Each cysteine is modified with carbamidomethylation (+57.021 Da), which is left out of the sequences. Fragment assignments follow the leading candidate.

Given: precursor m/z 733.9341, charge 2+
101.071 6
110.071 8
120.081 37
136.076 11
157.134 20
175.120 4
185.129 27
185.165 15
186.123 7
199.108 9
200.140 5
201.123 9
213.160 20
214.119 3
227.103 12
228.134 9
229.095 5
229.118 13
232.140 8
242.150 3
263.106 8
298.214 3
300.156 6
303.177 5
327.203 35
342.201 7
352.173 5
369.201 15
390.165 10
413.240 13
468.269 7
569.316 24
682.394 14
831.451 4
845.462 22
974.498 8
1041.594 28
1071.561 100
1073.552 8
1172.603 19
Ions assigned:
327.203 → b3+
1041.594 → y10+
213.160 → b2+
185.165 → a2+
831.451 → y8+
Sequence: VLNVPLADVNAITK (90%)
Modified residues: none
Formula: C66H115N17O20
Error: +2.2 ppm
Share of listed intensity explained: 18%
Protein match: DNA polymerase III subunit alpha (dnaE, S5ZTB4)
Precursor neutral mass: 1465.854 Da
Residues the ladder does not order: V1-L2, P5-L6, A7-K14
Apparently also in the isolation window: LAIDIQNNFTPEYITVHGR, 3+, precursor 734.39. Ions: y1+ 175.120, b2+ 185.129, y2+ 232.140, b3+ 298.214, y3+ 369.201, b4+ 413.240, y4+ 468.269, y5+ 569.316, y7+ 845.462, y9+ 1071.561, y10+ 1172.603

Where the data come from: Conditions of this sample: organism: Treponema pedis; material: cell pellet. Proteolysis: trypsin. Acquisition was done on Q Exactive.